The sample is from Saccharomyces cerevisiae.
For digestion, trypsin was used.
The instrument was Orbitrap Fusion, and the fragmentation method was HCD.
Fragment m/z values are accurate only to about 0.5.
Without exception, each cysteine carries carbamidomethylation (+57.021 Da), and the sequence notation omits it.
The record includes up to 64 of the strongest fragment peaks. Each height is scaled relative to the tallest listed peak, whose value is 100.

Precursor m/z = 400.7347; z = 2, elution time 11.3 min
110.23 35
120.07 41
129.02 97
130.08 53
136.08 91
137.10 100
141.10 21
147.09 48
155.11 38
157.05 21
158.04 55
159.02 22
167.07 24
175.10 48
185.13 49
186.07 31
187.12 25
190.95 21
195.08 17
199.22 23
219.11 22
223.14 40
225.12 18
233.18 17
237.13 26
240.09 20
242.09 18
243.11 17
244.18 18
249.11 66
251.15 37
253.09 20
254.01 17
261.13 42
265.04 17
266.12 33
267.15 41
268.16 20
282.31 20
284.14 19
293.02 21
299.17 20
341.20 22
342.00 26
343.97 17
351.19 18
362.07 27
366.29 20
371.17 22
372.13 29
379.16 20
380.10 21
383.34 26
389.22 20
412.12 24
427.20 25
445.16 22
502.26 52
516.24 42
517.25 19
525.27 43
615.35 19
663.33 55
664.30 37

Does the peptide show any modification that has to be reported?
No reportable modification.

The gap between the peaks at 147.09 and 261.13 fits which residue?
The distance between the peaks is 114.04, which fits the residue mass of asparagine (N), 114.04.

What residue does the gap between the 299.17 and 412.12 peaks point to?
It works out to 112.95, which fits leucine or isoleucine (L/I) (residue mass 113.08).

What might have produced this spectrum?
NAIIQNK [0.98]

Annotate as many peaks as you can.
y1-H2O at 129.02; y1 at 147.09; a2 at 158.04; y2 at 261.13; b3 at 299.17; y3-H2O at 371.17; y3-NH3 at 372.13; y3 at 389.22; b4 at 412.12; y4 at 502.26; y5 at 615.35